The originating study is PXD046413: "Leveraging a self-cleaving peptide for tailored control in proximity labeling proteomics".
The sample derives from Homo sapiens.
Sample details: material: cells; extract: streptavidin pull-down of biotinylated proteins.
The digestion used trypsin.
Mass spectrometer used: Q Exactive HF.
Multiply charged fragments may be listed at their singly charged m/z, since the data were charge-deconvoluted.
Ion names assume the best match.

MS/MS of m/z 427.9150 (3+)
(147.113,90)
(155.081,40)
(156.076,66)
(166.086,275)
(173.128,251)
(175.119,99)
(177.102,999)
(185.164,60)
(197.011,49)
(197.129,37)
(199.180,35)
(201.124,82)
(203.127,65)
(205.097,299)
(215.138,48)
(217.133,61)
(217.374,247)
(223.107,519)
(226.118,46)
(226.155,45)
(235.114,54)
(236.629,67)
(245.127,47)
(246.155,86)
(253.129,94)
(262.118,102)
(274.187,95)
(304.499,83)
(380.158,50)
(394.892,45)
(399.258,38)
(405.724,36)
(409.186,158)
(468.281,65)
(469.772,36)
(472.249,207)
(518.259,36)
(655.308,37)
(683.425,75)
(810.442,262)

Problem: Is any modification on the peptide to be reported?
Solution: The answer is no.

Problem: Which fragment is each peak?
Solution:
- 175.119: y1 +R
- 246.155: y2 +A
- 472.249: y4 +PE
- 236.629: y4++
- 810.442: y7 +PQI
- 405.724: y7++
- 469.772: y8++ +K
- 394.892: y10+++ +PF
- 197.129: b2 +VP

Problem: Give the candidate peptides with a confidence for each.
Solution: VPFKPQIPEAR [99%]